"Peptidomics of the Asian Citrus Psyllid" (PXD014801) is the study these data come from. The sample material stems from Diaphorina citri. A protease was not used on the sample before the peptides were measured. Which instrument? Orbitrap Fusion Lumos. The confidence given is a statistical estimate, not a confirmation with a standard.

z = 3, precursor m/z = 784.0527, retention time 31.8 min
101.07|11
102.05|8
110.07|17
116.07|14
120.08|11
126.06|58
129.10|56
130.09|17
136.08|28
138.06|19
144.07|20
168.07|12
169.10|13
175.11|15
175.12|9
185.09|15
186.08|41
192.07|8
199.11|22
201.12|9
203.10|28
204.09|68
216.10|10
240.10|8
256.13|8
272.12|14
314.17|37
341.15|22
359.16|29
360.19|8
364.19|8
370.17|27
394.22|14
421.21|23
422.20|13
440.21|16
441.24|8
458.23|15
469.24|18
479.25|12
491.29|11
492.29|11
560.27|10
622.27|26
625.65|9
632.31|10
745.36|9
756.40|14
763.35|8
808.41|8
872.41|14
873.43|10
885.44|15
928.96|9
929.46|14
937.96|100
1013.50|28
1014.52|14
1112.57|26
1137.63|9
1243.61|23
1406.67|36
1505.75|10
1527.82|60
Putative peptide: TTSSVPGSQVYMVQETRTHEI (0.90)
PTMs: none
Chemical formula: C99H160N28O36S
Calculated mass: 2349.1271 Da
Mass error: +3.9 ppm
Cleavages seen: 9 of 20
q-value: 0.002
Protein: Paramyosin, long form (LOC103508718, A0A3Q0IRX6)
Position in protein: 1329-1349
Neutral mass: 2349.136 Da
Stretches of unproven order: S3-V5, P6-Q9, T16-I21
Interpreted peaks: 101.07 [Q immonium] | 102.05 [E immonium] | 110.07 [H immonium] | 136.08 [Y immonium] | 175.11 [a(2)] | 185.09 [b(2)-H2O] | 203.10 [b(2)] | 272.12 [b(3)-H2O] | 359.16 [b(4)-H2O] | 370.17 [internal PGSQ] | 458.23 [b(5)-H2O] | 469.24 [internal PGSQV] | 632.31 [internal PGSQVY] | 756.40 [y(6)] | 808.41 [y(13)-H2O^2] | 885.44 [y(7)] | 928.96 [y(16)-H2O^2] | 929.46 [y(16)-H2O^2+i] | 937.96 [y(16)^2] | 1013.50 [y(8)] | 1112.57 [y(9)] | 1243.61 [y(10)] | 1406.67 [y(11)] | 1505.75 [y(12)]